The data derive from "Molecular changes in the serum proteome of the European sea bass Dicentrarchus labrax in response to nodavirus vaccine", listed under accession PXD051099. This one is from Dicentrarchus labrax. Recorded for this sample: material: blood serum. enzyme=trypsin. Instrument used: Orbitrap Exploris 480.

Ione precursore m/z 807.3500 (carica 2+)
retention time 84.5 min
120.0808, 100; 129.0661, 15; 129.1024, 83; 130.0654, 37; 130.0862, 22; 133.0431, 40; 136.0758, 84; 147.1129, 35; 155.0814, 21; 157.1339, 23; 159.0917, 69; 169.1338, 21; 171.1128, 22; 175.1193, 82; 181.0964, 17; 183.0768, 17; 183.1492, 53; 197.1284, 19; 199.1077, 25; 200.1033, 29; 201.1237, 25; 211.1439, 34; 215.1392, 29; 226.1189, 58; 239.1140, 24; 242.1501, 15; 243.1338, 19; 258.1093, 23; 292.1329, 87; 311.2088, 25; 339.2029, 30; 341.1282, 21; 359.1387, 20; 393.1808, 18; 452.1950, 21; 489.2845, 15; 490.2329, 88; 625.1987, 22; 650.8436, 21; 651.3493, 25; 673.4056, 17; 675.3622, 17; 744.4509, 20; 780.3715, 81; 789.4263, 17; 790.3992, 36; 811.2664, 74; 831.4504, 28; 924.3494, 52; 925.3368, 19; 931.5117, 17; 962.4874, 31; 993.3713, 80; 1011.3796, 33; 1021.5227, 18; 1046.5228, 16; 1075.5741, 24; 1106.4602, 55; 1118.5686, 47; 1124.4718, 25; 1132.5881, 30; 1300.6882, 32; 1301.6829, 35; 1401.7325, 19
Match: [Gln->pyro-Glu]-QTC[Carbamidomethyl]HDGEISLPTC[Carbamidomethyl]I 99%
Calculated mass: 1612.6861 Da
Bonds covered: 7 of 13
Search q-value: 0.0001
Fragment assignments:
120.0808, 100 = unassigned; 129.0661, 15 = unassigned; 129.1024, 83 = unassigned; 130.0654, 37 = unassigned; 130.0862, 22 = unassigned; 133.0431, 40 = imm C(cam); 136.0758, 84 = unassigned; 147.1129, 35 = unassigned; 155.0814, 21 = unassigned; 157.1339, 23 = unassigned; 159.0917, 69 = unassigned; 169.1338, 21 = unassigned; 171.1128, 22 = unassigned; 175.1193, 82 = unassigned; 181.0964, 17 = unassigned; 183.0768, 17 = unassigned; 183.1492, 53 = unassigned; 197.1284, 19 = unassigned; 199.1077, 25 = unassigned; 200.1033, 29 = unassigned; 201.1237, 25 = unassigned; 211.1439, 34 = unassigned; 215.1392, 29 = unassigned; 226.1189, 58 = unassigned; 239.1140, 24 = unassigned; 242.1501, 15 = unassigned; 243.1338, 19 = unassigned; 258.1093, 23 = unassigned; 292.1329, 87 = y2; 311.2088, 25 = unassigned; 339.2029, 30 = unassigned; 341.1282, 21 = int. PTC[Carbamidomethyl]-H2O; 359.1387, 20 = int. PTC[Carbamidomethyl]; 393.1808, 18 = y3; 452.1950, 21 = unassigned; 489.2845, 15 = unassigned; 490.2329, 88 = y4; 625.1987, 22 = b5; 650.8436, 21 = unassigned; 651.3493, 25 = unassigned; 673.4056, 17 = unassigned; 675.3622, 17 = unassigned; 744.4509, 20 = unassigned; 780.3715, 81 = unassigned; 789.4263, 17 = unassigned; 790.3992, 36 = unassigned; 811.2664, 74 = b7; 831.4504, 28 = unassigned; 924.3494, 52 = b8; 925.3368, 19 = unassigned; 931.5117, 17 = unassigned; 962.4874, 31 = unassigned; 993.3713, 80 = b9-H2O; 1011.3796, 33 = b9; 1021.5227, 18 = unassigned; 1046.5228, 16 = unassigned; 1075.5741, 24 = unassigned; 1106.4602, 55 = b10-H2O; 1118.5686, 47 = unassigned; 1124.4718, 25 = b10; 1132.5881, 30 = unassigned; 1300.6882, 32 = unassigned; 1301.6829, 35 = unassigned; 1401.7325, 19 = unassigned
Probable second peptide in the scan: LPTPQLMGVWGSAVR, 2+, precursor 806.44. Ions: y1 175.1193, b2 211.1439, y8 831.4504, y9 962.4874, y10 1075.5741, y12 1300.6882, y13 1401.7325